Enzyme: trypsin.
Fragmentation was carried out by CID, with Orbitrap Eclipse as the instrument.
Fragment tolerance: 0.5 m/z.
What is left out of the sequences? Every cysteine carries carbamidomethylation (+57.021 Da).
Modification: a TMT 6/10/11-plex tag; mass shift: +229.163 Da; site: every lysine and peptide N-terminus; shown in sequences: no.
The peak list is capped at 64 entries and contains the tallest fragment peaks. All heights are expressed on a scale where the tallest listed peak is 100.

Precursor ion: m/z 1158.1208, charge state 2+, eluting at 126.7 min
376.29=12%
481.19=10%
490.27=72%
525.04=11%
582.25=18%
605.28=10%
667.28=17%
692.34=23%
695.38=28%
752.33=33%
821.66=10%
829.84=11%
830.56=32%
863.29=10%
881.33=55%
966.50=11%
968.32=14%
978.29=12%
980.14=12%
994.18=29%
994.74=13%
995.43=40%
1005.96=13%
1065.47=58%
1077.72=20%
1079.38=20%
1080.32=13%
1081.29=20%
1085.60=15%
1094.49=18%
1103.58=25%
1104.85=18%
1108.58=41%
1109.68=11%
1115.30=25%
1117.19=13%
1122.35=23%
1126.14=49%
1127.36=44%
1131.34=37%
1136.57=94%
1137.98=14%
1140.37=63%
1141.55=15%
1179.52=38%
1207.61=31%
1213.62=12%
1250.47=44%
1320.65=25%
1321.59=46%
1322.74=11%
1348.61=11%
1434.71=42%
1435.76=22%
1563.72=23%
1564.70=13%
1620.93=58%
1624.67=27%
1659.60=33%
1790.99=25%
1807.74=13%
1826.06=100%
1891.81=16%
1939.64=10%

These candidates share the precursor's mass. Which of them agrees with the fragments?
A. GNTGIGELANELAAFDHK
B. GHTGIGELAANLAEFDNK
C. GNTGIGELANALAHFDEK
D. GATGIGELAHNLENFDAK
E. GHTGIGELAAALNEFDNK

(E)

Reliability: 0.99
Marked peaks:
y1	376.29
y2	490.27
y3	605.28
y6	995.43
y7	1108.58
y8	1179.52
y9	1250.47
y10	1321.59
y11	1434.71
y13	1620.93
y15	1790.99
y16	1891.81
b4	582.25
b5	695.38
b9	1065.47
b10	1136.57
b11	1207.61
b12	1320.65
y17-H2O^2+	1005.96
a5	667.28
a8	966.50
y4 or b6	752.33
b7-H2O or y5-H2O	863.29
y5 or b7	881.33
y12 or b14	1563.72
y7 iso1	1109.68
y10 iso1	1322.74
y11 iso1	1435.76